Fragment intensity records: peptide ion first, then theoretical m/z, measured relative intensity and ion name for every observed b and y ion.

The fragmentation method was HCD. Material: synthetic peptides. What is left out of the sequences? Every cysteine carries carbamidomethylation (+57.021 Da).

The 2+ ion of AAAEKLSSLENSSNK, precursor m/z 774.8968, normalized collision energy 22
214.119	60	b3
343.161	459	b4
348.188	69	y3
471.256	247	b5
549.263	219	y5
584.340	757	b6
603.820	367	y11^2
668.341	264	y12^2
671.372	216	b7
678.305	230	y6
703.860	444	y13^2
739.378	85	y14^2
791.389	105	y7
871.488	191	b9
878.421	268	y8
965.453	999	y9
1000.531	223	b10
1078.537	824	y10
1114.574	70	b11
1206.632	214	y11

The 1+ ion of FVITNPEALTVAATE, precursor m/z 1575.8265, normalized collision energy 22
575.319	110	b5
591.298	26	y6
672.372	22	b6
704.383	37	y7
775.420	71	y8
801.414	121	b7
872.451	495	b8
985.535	999	b9
1001.515	694	y10
1086.583	553	b10
1115.558	128	y11
1185.651	974	b11
1216.606	71	y12
1256.688	900	b12
1327.726	760	b13
1329.690	64	y13
1428.758	419	y14
1428.773	419	b14

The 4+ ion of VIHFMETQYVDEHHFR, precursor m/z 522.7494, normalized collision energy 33
175.119	202	y1
213.160	75	b2
298.656	232	y4^2
322.187	304	y2
350.219	414	b3
363.178	235	y5^2
368.174	26	y8^3
379.189	47	b6^2
420.691	520	y6^2
429.713	76	b7^2
459.246	508	y3
470.225	684	y7^2
493.742	23	b8^2
497.287	350	b4
551.757	999	y8^2
596.305	328	y4
615.786	84	y9^2
625.946	23	y14^3
628.328	187	b5
666.310	55	y10^2
725.348	185	y5
757.370	331	b6
840.375	608	y6
858.418	100	b7
939.443	138	y7
986.476	38	b8
1102.506	68	y8